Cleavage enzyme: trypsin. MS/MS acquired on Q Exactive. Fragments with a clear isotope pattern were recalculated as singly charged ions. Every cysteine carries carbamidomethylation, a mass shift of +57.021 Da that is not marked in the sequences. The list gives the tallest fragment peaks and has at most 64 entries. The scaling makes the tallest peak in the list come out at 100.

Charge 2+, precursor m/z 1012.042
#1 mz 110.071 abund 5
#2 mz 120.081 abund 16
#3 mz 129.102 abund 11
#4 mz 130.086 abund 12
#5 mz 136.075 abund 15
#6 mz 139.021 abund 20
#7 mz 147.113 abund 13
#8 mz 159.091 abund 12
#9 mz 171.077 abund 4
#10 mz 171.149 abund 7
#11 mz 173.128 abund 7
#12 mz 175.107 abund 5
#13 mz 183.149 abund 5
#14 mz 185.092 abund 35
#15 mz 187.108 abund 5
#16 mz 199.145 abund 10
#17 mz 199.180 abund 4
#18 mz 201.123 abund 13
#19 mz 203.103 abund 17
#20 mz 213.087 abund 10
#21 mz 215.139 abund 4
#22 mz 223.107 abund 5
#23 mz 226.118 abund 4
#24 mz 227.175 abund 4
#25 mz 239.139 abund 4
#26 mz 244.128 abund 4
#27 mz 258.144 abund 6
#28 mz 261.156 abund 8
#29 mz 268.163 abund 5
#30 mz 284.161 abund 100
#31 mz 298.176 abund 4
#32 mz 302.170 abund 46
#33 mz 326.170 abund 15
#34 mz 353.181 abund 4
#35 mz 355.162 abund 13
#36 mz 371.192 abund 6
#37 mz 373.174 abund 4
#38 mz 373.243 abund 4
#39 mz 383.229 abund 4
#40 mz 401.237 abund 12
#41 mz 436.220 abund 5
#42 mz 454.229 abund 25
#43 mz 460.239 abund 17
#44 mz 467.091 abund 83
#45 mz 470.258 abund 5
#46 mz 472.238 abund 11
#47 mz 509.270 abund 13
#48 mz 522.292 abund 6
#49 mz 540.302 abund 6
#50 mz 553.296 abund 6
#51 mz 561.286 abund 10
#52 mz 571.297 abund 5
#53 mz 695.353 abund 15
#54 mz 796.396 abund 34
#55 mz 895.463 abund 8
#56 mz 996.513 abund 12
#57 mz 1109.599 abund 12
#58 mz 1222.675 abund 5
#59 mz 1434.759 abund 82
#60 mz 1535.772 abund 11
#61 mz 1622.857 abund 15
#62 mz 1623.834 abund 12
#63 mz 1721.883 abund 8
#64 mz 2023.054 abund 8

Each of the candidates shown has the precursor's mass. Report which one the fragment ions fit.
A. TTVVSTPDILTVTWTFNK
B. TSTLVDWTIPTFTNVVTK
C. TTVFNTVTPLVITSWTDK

A, peptide TTVVSTPDILTVTWTFNK.

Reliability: high, 99%
Fragment ions:
F immonium 120.08
y1-18 129.10
y1-17 130.09
y1 147.11
W immonium 159.09
int VV-28 171.15
int TV-28 173.13
a2 175.11
b2-18 185.09
int VS 187.11
int VV 199.15
int IL-28 199.18
int TV 201.12
b2 203.10
int PD 213.09
int LT 215.14
int IL 227.18
y2-17 244.13
y2 261.16
b3-18 284.16
b3 302.17
int PDI 326.17
a4 373.24
b4-18 383.23
b4 401.24
b5-18 470.26
y4 509.27
int PDILT 540.30
y5 695.35
y6 796.40
y7 895.46
y8 996.51
y9 1109.60
y10 1222.68
y12 1434.76
y14 1622.86
y15 1721.88